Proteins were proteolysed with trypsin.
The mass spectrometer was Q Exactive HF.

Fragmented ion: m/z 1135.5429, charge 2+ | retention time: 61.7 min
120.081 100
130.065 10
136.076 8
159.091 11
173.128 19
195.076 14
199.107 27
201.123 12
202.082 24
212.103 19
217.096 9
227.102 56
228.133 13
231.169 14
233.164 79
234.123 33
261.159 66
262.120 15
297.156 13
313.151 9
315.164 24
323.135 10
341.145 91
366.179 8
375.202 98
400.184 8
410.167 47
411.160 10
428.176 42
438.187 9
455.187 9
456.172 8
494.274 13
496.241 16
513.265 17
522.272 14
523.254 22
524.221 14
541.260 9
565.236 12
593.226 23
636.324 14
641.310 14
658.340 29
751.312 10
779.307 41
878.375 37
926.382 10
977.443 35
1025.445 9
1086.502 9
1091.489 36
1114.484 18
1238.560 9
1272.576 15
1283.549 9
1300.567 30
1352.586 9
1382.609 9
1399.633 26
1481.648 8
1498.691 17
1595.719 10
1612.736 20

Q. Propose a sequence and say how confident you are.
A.
* FLNFPDENHWVVNPENSLV	0.99

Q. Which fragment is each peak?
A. 120.08 is Imm-F; 159.09 is Imm-W; 173.13 is internal SL-CO; 199.11 is internal PE-CO; 201.12 is internal SL; 202.08 is internal NS; 212.10 is internal NP; 227.10 is internal PE; 228.13 is internal LN; 231.17 is y2; 233.16 is a2; 234.12 is internal NF-CO; 261.16 is b2; 262.12 is internal NF; 297.16 is internal NSL-H2O; 315.16 is internal NSL; 323.14 is internal NPE-H2O; 341.15 is internal NPE; 375.20 is b3; 428.18 is internal PENS; 438.19 is internal NHW; 455.19 is internal NPEN; 456.17 is internal PDEN; 494.27 is a4; 522.27 is b4; 541.26 is internal PENSL; 593.23 is internal PDENH; 641.31 is y6-NH3; 658.34 is y6; 779.31 is internal PDENHW; 977.44 is b8; 1086.50 is a9; 1114.48 is b9; 1272.58 is a10; 1283.55 is b10-NH3; 1300.57 is b10; 1382.61 is b11-NH3; 1399.63 is b11; 1498.69 is b12; 1595.72 is b13-NH3; 1612.74 is b13

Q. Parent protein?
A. Dipeptidyl-peptidase 5 (AFUA_2G09030, P0C959, Aspergillus fumigatus), residues 667 to 685 (other genes whose proteins hold it: 3).

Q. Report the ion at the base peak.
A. m/z 120.081, ion Imm-F, the immonium ion of phenylalanine.

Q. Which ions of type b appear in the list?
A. b2, b3, b4, b8, b9, b10, b11, b12 and b13.